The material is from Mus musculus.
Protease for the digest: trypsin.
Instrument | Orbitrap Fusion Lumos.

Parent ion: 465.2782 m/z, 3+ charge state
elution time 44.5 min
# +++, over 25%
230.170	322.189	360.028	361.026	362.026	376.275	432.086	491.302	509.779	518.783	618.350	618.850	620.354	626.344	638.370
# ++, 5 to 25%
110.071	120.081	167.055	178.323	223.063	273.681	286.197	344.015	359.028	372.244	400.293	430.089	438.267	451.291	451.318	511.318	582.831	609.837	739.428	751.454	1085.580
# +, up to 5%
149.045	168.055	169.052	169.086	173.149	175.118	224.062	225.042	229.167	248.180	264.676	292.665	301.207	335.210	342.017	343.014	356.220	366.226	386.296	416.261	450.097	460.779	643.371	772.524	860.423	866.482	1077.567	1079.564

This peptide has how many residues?
Length: 8 residues.

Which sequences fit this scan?
(tmt)-AARDIFN(deam)K(tmt)
Probability correct: 99%
Other candidates: none close

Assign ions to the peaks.
120.081 immonium F, 230.170 cleaved tag, 264.676 b3^2, 301.207 b1, 322.189 b4^2, 372.244 b2, 376.275 y1, 491.302 y2, 509.779 b7^2, 511.318 b3-NH3, 626.344 b4-NH3, 638.370 y3, 643.371 b4, 739.428 b5-NH3, 751.454 y4, 866.482 y5

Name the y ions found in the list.
y1, y2, y3, y4 and y5.

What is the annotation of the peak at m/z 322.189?
The signal at m/z 322.189 is annotated b4^2: the first 4 residues (AARD), charge 2+.